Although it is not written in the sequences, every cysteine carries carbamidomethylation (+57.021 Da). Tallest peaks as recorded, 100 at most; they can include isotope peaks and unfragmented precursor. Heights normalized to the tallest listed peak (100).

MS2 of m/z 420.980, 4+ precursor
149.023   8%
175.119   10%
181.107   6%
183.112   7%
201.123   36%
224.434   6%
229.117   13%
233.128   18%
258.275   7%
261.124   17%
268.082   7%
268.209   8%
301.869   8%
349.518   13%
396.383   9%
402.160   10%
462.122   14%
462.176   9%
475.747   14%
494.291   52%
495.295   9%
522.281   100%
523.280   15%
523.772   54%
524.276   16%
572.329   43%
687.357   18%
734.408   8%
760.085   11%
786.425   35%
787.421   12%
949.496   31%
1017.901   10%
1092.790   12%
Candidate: RFFALPYVDHFLR
Confidence: confident
PTMs: none; Chemical formula: C83H117N21O17; Intensity explained: 67%; Protein match: Large ribosomal subunit protein uL29m (MRPL47, Q9HD33); Order not fixed by the main ion series: R1-A4, H10-L12
Ion assignments: b4 = 522.281, y8 2+ = 523.772, a4 = 494.291, y4 = 572.329, y6 = 786.425, y7 = 949.496, y5 = 687.357, internal PY-CO = 233.128, internal PY = 261.124, y8 2+ M+1 = 524.276, b4 M+1 = 523.280, y8 3+ = 349.518, y1 = 175.119, a4 M+1 = 495.295

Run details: This one is from Homo sapiens. Cleaved with trypsin. Fragment ions were generated by HCD.